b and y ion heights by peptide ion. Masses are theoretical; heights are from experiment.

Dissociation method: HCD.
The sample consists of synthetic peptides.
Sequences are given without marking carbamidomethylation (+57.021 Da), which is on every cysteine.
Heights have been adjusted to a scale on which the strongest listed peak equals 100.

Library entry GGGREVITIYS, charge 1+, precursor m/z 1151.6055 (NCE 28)
- 328.173	32.98 b4+
- 457.215	13.12 b5+
- 556.284	18.68 b6+
- 669.368	26.88 b7+
- 770.416	14.43 b8+
- 883.500	34.62 b9+
- 1037.563	14.04 y9+
- 1046.563	100.00 b10+

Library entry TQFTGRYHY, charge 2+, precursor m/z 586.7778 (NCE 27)
- 182.081	52.29 y1+
- 230.114	49.76 b2+
- 319.140	8.63 y2+
- 377.182	15.54 b3+
- 472.225	12.21 y7++
- 478.230	2.96 b4+
- 496.241	24.26 b8++
- 536.254	8.85 y8++
- 691.352	4.89 b6+
- 695.326	15.65 y5+
- 796.374	38.70 y6+
- 854.416	8.95 b7+
- 943.442	100.00 y7+
- 991.474	7.53 b8+

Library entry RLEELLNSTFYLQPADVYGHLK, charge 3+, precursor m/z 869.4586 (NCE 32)
- 147.113	13.35 y1+
- 377.727	7.96 b6++
- 434.748	7.90 b7++
- 500.267	18.73 y9++
- 617.341	15.23 y5+
- 641.362	11.36 b5+
- 716.409	12.70 y6+
- 754.446	17.97 b6+
- 868.489	10.61 b7+
- 869.944	13.70 y15++
- 902.473	11.61 y8+
- 999.526	100.00 y9+
- 1056.568	24.87 b9+
- 1127.584	14.34 y10+
- 1203.637	38.35 b10+
- 1240.668	11.04 y11+
- 1366.700	26.51 b11+
- 1403.732	8.17 y12+
- 1479.784	8.17 b12+

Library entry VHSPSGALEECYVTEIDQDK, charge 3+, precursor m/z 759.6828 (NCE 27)
- 237.135	7.50 b2+
- 439.722	9.69 b9++
- 505.225	32.28 y4+
- 584.259	13.23 b11++
- 618.309	27.61 y5+
- 635.785	7.60 y10++
- 636.310	35.08 b7+
- 747.352	25.22 y6+
- 749.394	29.30 b8+
- 848.400	100.00 y7+
- 878.437	28.81 b9+
- 947.468	57.71 y8+
- 1007.479	20.87 b10+
- 1110.531	25.63 y9+
- 1167.510	20.75 b11+
- 1270.562	13.64 y10+
- 1330.573	12.34 b12+

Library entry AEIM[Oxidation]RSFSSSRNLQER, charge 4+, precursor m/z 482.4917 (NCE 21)
- 175.119	0.55 y1+
- 201.087	17.25 b2+
- 309.157	0.90 b5++
- 314.171	0.89 b3+
- 352.673	1.76 b6++
- 359.520	0.95 y9+++
- 408.542	0.38 y10+++
- 426.208	1.75 b7++
- 432.220	0.47 y3+
- 451.744	1.52 y7++
- 461.206	0.66 b4+
- 469.724	1.10 b8++
- 489.587	3.19 y12+++
- 495.260	5.40 y8++
- 538.599	18.19 y13+++
- 538.776	19.84 y9++
- 576.293	100.00 y14+++
- 612.310	5.57 y10++
- 617.308	0.32 b5+
- 619.307	21.78 y15+++
- 655.826	1.49 y11++
- 704.340	1.30 b6+
- 851.408	0.53 b7+

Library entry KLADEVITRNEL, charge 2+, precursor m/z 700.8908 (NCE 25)
- 242.186	19.46 b2+
- 313.223	10.02 b3+
- 375.187	4.24 y3+
- 428.250	44.65 b4+
- 513.801	6.12 b9++
- 531.289	11.79 y4+
- 557.293	14.70 b5+
- 570.822	11.77 b10++
- 632.336	36.82 y5+
- 635.344	100.00 b11++
- 636.843	4.82 y11++
- 656.361	24.46 b6+
- 745.420	45.39 y6+
- 769.445	20.47 b7+
- 844.489	32.57 y7+
- 870.493	9.30 b8+
- 973.531	55.18 y8+
- 1026.594	10.02 b9+
- 1088.558	31.84 y9+
- 1159.595	82.67 y10+
- 1272.679	52.05 y11+

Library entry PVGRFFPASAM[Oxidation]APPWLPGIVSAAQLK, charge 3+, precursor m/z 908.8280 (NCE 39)
- 147.113	19.53 y1+
- 197.128	12.54 b2+
- 254.150	5.03 b3+
- 260.197	28.96 y2+
- 352.698	7.79 b6++
- 388.255	15.17 y3+
- 401.224	9.50 b7++
- 410.251	17.53 b4+
- 436.742	20.37 b8++
- 459.293	33.74 y4+
- 480.259	27.93 b9++
- 492.298	7.50 y10++
- 515.777	27.78 b10++
- 530.330	24.06 y5+
- 557.319	10.71 b5+
- 589.295	18.44 b11++
- 617.362	42.26 y6+
- 624.813	6.29 b12++
- 673.340	3.00 b13++
- 704.388	42.87 b6+
- 716.430	28.15 y7+
- 721.866	2.55 b14++
- 738.932	20.00 y14++
- 801.441	5.12 b7+
- 829.514	5.05 y8+
- 872.478	17.20 b8+
- 886.536	13.42 y9+
- 959.510	14.94 b9+
- 983.588	100.00 y10+
- 1030.547	31.79 b10+
- 1096.672	11.55 y11+
- 1177.582	10.52 b11+
- 1248.619	19.42 b12+
- 1282.752	4.05 y12+
- 1379.805	9.79 y13+
- 1476.857	6.90 y14+